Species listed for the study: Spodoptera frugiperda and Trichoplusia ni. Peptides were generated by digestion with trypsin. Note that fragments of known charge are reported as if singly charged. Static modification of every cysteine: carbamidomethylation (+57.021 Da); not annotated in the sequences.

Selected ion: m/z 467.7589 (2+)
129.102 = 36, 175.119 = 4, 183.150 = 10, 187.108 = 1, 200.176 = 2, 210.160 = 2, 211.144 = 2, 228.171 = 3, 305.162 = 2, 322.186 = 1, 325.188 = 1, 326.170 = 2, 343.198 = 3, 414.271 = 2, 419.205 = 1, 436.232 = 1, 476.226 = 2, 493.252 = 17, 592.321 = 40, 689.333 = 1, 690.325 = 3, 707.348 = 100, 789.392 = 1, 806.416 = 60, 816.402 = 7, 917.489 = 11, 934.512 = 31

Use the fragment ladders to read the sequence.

The precursor at m/z 467.7589, charge 2+, has a neutral mass of 933.503 Da.

y ions: C-terminus first, starting mass water plus a proton (19.018):
y1 175.119: +156.101 = R
y2 322.186: +147.067 = F
y3 436.232: +114.046 = N
y4 493.252: +57.020 = G
y5 592.321: +99.069 = V
y6 707.348: +115.027 = D
y7 806.416: +99.068 = V
What is left from the last y ion to MH+: 128.09 = K

The b-ion series, read from the N-terminus, with a start of 1.007 (one proton):
b2 228.171: +227.164 = a gap that could be K + V
b3 343.198: +115.027 = D

Spectrum assigned to KVDVGNFR (calc. 933.503 Da).

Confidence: 99%
Peak annotations: 175.119 = y1 | 322.186 = y2 | 436.232 = y3 | 493.252 = y4 | 592.321 = y5 | 707.348 = y6 | 806.416 = y7 | 228.171 = b2 | 343.198 = b3 | 305.162 = y2-NH3 | 419.205 = y3-NH3 | 476.226 = y4-NH3 | 689.333 = y6-H2O | 690.325 = y6-NH3 | 789.392 = y7-NH3 | 210.160 = b2-H2O | 211.144 = b2-NH3 | 325.188 = b3-H2O | 326.170 = b3-NH3 | 200.176 = a2 | 934.512 = parent